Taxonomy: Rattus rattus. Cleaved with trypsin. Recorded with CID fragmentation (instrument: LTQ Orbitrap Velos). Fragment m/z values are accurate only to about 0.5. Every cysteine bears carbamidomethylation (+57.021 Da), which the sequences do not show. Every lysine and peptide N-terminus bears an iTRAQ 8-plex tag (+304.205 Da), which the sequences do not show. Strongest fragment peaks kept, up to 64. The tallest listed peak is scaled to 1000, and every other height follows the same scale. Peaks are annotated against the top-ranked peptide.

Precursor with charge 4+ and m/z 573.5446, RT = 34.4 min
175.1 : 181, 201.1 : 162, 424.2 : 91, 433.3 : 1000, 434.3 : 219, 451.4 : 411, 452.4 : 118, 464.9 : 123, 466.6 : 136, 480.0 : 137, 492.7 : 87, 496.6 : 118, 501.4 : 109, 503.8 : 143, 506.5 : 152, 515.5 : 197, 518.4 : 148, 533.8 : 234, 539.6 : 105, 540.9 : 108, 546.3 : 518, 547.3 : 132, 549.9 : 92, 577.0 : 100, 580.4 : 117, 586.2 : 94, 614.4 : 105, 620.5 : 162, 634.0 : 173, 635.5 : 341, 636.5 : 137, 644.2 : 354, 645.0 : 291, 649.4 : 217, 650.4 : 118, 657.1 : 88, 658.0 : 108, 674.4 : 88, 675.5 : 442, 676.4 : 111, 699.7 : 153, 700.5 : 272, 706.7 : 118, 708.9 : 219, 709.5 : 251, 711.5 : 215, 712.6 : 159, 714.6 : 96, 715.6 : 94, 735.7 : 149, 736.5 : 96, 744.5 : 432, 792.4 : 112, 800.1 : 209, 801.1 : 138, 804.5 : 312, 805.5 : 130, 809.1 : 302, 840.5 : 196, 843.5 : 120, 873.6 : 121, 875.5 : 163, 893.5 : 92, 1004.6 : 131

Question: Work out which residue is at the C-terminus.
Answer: R (arginine).

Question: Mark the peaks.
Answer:
y1: 175.1
y6: 674.4
y8++: 480.0
y9++: 515.5
y11++: 644.2
y12++: 708.9
y13++: 744.5
y14++: 809.1
y15++: 873.6
b1: 433.3
b2: 546.3
b3: 675.5
b4: 804.5
b5: 875.5
b6: 1004.6
y11-H2O++: 635.5
a2: 518.4
b1 isotope: 434.3
b2 isotope: 547.3
b3 isotope: 676.4
b4 isotope: 805.5

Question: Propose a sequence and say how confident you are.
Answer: QLEEAEEEAQRANASRR [near certain, 99%]